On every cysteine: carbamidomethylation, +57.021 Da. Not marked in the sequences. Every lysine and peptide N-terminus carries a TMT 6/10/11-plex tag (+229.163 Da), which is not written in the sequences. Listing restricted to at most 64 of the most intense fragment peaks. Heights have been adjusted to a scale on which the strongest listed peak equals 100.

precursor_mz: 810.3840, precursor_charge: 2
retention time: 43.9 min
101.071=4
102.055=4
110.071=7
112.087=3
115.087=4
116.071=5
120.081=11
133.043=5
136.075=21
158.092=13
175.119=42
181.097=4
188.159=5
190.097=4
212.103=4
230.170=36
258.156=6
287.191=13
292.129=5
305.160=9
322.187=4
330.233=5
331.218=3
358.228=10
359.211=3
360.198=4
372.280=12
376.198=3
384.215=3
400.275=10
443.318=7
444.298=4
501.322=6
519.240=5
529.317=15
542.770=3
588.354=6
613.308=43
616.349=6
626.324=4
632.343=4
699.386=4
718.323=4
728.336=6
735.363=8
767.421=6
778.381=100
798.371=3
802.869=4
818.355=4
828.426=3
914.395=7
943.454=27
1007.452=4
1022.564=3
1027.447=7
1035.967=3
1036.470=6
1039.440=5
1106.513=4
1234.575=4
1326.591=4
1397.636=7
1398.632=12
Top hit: GLESM[Oxidation]EDYQFR 0.90
Modified residues: oxidation on M5; Elemental formula: C67[13C]4H107N16[15N]O24S; Calculated mass: 1618.7500 Da; Intensity explained: 70%; Backbone bonds with an ion: 8 of 10; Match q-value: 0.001; Measured neutral mass: 1618.753 Da
Explained peaks: Q immonium 101.071, E immonium 102.055, R-NH3 immonium 112.087, F immonium 120.081, Y immonium 136.075, y1-NH3+ 158.092, y1+ 175.119, whole tag 230.170, b1+ 287.191, y2-NH3+ 305.160, y2+ 322.187, a2+ 372.280, b2+ 400.275, a3+ 501.322, b3+ 529.317, a4+ 588.354, y4+ 613.308, b4+ 616.349, b5-CH4SO+ 699.386, y5+ 728.336, parent-CH4SO++ 778.381, b6-CH4SO+ 828.426, b7-CH4SO+ 943.454, b7+ 1007.452, y8-CH4SO+ 1027.447, b8-CH4SO+ 1106.513, b9-CH4SO+ 1234.575

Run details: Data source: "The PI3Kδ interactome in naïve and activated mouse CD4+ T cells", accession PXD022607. The sample material stems from Mus musculus. Conditions of this sample: material: CD4+ T cell blasts; extract: streptavidin affinity purification; mixed: p110δ-AviTag vs control pull-down, unstimulated vs TCR-stimulated. The digest was prepared with trypsin. Recorded with HCD fragmentation (instrument: Q Exactive Plus).